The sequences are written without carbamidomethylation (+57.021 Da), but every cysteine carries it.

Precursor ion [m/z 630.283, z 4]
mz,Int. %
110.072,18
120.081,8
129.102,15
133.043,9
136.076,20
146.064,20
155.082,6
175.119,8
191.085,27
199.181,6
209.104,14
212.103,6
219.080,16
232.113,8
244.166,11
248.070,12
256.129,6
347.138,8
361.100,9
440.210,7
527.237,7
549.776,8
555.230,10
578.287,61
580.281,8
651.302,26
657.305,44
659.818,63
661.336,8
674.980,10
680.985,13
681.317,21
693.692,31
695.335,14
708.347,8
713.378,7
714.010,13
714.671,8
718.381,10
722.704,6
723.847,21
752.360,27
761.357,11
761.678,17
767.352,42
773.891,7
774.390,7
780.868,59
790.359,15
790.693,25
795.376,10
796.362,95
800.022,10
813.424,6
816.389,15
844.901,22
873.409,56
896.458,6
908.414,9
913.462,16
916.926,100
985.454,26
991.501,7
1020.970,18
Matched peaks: {"y1": 175.119, "y6": 580.281, "y8": 708.347, "y9": 795.376, "y11²⁺": 549.776, "y12²⁺": 578.287, "y13²⁺": 659.818, "y13³⁺": 440.210, "y14²⁺": 695.335, "y15²⁺": 723.847, "y16²⁺": 752.360, "y17²⁺": 780.868, "y18²⁺": 816.389, "y19²⁺": 844.901, "y20²⁺": 873.409, "y21²⁺": 916.926, "y22²⁺": 985.454, "y22³⁺": 657.305, "y23²⁺": 1020.970, "y23³⁺": 680.985, "y24³⁺": 714.010, "y25³⁺": 767.352, "y26³⁺": 796.362, "b2": 219.080, "y13-NH3²⁺": 651.302, "y21-NH3²⁺": 908.414, "b3-H2O": 361.100, "a2": 191.085, "internal AH": 209.104, "internal SC": 248.070, "internal SCV": 347.138, "immonium H": 110.072, "immonium F": 120.081, "immonium C(cam)": 133.043, "immonium Y": 136.076, "y23³⁺+i": 681.317}
Match: MSCVAHSGGAGGGAYGFRSGAGGFGSR (firm, 99%)
PTMs: only the fixed ones | Elemental formula: C104H156N36O34S2 | Calculated monoisotopic mass: 2517.1026 Da | Cleavages seen: 20 of 26 | Stretches of unproven order: F17-R18, G20-A21, G22-S26

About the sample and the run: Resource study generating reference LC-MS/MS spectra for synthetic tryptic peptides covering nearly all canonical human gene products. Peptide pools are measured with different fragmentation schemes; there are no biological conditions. The sample: run type: standard. Fragmentation type: HCD. The sample consists of synthetic peptides.